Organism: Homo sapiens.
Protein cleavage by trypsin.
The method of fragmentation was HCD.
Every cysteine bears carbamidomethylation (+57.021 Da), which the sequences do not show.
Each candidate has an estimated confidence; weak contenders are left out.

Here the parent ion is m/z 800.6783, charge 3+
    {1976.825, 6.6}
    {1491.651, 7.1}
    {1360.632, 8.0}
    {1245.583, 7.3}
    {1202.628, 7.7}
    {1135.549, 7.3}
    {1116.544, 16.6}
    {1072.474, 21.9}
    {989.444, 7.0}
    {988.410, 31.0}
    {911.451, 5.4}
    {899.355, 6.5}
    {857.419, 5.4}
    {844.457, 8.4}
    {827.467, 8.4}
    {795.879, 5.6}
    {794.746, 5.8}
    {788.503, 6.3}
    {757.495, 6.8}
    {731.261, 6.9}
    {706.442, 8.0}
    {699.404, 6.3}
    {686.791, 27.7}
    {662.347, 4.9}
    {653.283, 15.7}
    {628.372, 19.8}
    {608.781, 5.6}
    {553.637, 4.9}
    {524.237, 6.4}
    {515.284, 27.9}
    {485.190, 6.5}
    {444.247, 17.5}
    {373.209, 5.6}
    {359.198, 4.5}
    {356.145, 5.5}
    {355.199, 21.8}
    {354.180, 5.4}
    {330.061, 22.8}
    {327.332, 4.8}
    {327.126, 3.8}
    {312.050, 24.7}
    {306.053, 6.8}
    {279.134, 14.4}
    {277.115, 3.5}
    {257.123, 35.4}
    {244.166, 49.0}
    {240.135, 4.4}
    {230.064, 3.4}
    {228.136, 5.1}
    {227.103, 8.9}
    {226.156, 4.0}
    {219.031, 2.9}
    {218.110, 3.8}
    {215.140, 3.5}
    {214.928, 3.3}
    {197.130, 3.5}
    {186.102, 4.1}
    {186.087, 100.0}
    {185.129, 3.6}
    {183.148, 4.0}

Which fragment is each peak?
186.09 [b2], 244.17 [y2], 257.12 [b3], 988.41 [y17 2+], 515.28 [y5], 1072.47 [y19 2+], 355.20 [y3-H2O], 628.37 [y6], 444.25 [y4], 1116.54 [y10], 653.28 [int. PAPEEE], 227.10 [int. PE], 827.47 [y8], 1360.63 [y12], 1245.58 [y11], 1491.65 [y13], 731.26 [int. PEEEMD], 485.19 [int. PEEE], 524.24 [int. PAPEE], 699.40 [y7], 373.21 [y3], 356.15 [int. PEE], 354.18 [b4], 240.14 [int. AAP], 226.16 [y2-H2O], 185.13 [int. AL]

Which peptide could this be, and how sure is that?
  [Carbamyl]-AAAPAPEEEMDECEQALAAEPK (99%)

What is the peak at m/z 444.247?
The ion y4 accounts for m/z 444.247: the last 4 residues (AEPK), charge 1+.

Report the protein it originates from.
Elongation factor 1-gamma (EEF1G, P26641), residues 254 to 275.

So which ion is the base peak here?
At m/z 186.087 the ion is b2, which denotes the first 2 residues (AA), charge 1+.